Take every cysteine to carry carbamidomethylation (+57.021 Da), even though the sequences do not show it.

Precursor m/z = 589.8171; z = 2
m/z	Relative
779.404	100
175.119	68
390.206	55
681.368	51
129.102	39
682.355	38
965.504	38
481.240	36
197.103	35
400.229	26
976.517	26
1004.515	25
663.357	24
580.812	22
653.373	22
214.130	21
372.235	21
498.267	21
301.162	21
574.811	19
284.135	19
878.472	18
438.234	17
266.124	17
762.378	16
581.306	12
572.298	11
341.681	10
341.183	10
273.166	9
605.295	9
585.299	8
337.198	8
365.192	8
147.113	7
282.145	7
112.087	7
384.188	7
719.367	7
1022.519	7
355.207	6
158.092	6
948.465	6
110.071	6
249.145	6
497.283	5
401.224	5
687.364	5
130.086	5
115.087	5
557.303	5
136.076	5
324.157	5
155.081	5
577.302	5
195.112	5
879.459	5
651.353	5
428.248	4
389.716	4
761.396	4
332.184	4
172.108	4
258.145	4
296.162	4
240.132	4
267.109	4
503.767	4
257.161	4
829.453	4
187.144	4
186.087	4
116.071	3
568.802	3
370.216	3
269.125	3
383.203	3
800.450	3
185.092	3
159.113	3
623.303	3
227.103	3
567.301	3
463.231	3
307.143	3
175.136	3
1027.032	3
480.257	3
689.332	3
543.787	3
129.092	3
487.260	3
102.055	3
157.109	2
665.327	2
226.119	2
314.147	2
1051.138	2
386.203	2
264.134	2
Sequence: GRSVPPSPPER
ID confidence: secure, 99%
Modified residues: none | Elemental formula: C50H83N17O16 | Calculated monoisotopic mass: 1177.6204 Da | Precursor error: -0.6 ppm | Explained intensity: 72% | Backbone bonds with an ion: 8 of 10
Fragment ions: [(175.12, "y1"), (498.27, "y4"), (585.30, "y5"), (682.36, "y6"), (341.68, "y6²⁺"), (779.40, "y7"), (390.21, "y7²⁺"), (878.47, "y8"), (965.50, "y9"), (214.13, "b2"), (301.16, "b3"), (400.23, "b4"), (497.28, "b5"), (249.15, "b5²⁺"), (681.37, "b7"), (389.72, "b8²⁺"), (1004.52, "b10"), (157.11, "y1-H2O"), (158.09, "y1-NH3"), (384.19, "y3-NH3"), (481.24, "y4-NH3"), (665.33, "y6-NH3"), (762.38, "y7-NH3"), (197.10, "b2-NH3"), (284.14, "b3-NH3"), (383.20, "b4-NH3"), (480.26, "b5-NH3"), (663.36, "b7-H2O"), (332.18, "b7-H2O²⁺"), (761.40, "b8-NH3"), (273.17, "a3"), (372.24, "a4"), (653.37, "a7"), (976.52, "a10"), (580.81, "precursor-H2O²⁺"), (581.31, "precursor-NH3²⁺"), (185.09, "int(PS)"), (195.11, "int(PP)"), (227.10, "int(PE)"), (264.13, "int(PPS-H2O)"), (282.15, "int(PPS)"), (324.16, "int(PPE)"), (605.30, "int(PPSPPE)"), (102.06, "Imm-E"), (112.09, "Imm-R-NH3")]

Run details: The fragmentation method was HCD. No biological sample was used; the peptides were synthesised.